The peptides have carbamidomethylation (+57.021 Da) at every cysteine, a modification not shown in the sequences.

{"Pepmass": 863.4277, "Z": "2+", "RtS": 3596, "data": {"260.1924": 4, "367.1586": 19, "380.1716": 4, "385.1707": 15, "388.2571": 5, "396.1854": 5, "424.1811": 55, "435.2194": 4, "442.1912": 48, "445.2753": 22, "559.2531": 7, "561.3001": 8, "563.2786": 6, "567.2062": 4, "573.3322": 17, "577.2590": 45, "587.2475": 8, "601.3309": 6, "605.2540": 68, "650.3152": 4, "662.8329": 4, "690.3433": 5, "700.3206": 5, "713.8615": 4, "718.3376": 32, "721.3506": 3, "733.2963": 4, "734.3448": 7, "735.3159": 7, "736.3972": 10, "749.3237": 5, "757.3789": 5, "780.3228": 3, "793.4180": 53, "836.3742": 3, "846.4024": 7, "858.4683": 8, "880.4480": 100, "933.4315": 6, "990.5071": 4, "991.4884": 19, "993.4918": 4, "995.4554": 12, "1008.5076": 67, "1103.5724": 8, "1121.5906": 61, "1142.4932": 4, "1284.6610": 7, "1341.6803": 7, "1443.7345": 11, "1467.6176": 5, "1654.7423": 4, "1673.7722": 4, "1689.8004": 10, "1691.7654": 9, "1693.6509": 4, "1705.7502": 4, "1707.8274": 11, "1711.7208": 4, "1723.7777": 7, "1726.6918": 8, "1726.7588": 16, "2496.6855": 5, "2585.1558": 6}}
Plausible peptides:
1) [Gln->pyro-Glu]-QTATGYLQSGYQGQLK (confidence 99%)
PTMs: cyclisation to pyroglutamate on the N-terminus; Formula: C76H116N20O26; Precursor error: +2.2 ppm; Matched intensity: 77%; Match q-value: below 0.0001; Measured neutral mass: 1724.841 Da; Order not shown by the fragments: Q1-T2, A3-T4, L15-K16
Annotated peaks: y2 at 260.19, b4-H2O at 367.16, b4 at 385.17, y3 at 388.26, b5-H2O at 424.18, internal-TGYL at 435.22, b5 at 442.19, y4 at 445.28, y10²⁺ at 561.30, y5 at 573.33, a6 at 577.26, b6-H2O at 587.25, b6 at 605.25, y12-NH3²⁺ at 662.83, a7 at 690.34, b7-H2O at 700.32, b7 at 718.34, y6 at 736.40, y14²⁺ at 757.38, y7 at 793.42, b8 at 846.40, y8 at 880.45, b9 at 933.43, y9-H2O at 990.51, y9-NH3 at 991.49, y9 at 1008.51, y10-H2O at 1103.57, y10 at 1121.59, y11 at 1284.66, y12 at 1341.68

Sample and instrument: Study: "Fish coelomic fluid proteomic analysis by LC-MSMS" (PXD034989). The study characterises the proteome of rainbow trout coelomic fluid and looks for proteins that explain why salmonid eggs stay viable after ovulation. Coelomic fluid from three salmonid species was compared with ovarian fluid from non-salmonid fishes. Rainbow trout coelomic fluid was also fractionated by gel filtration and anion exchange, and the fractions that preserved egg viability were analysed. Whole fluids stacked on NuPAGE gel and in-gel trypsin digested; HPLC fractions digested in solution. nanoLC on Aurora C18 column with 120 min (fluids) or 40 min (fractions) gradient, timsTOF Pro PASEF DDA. Enzymatic digestion was performed using trypsin. Spectrometer: timsTOF Pro.